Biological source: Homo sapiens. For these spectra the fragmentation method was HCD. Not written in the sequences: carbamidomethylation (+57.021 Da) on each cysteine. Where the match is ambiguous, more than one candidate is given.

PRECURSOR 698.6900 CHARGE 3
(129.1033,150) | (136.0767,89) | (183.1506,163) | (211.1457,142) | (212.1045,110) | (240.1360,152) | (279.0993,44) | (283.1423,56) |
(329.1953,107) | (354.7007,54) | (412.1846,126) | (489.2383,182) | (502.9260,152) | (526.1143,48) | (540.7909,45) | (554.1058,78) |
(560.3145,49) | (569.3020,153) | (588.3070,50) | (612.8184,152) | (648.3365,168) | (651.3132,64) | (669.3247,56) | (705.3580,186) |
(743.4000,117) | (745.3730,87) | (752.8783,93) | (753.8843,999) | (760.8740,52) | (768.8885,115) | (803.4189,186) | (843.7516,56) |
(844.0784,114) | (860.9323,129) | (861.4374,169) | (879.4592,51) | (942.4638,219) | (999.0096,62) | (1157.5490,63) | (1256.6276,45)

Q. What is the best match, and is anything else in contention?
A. PLYDVPNASGGQAGGPQRPGR
Chance of being right: 99%

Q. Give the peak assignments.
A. 329.1953 is y3, 540.7909 is y11++, 569.3020 is y12++, 612.8184 is y13++, 648.3365 is y14++, 705.3580 is y15++, 753.8843 is y16++, 803.4189 is y17++, 860.9323 is y18++, 942.4638 is y19++, 999.0096 is y20++, 211.1457 is b2, 489.2383 is b4, 588.3070 is b5, 745.3730 is y16-NH3++, 183.1506 is a2, 560.3145 is a5, 212.1045 is int(PN), 279.0993 is int(YD), 283.1423 is int(PNA), 136.0767 is immonium Y, 861.4374 is y18++ isotope

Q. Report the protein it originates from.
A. Ras and Rab interactor 1 (RIN1, Q13671), residues 34 to 54.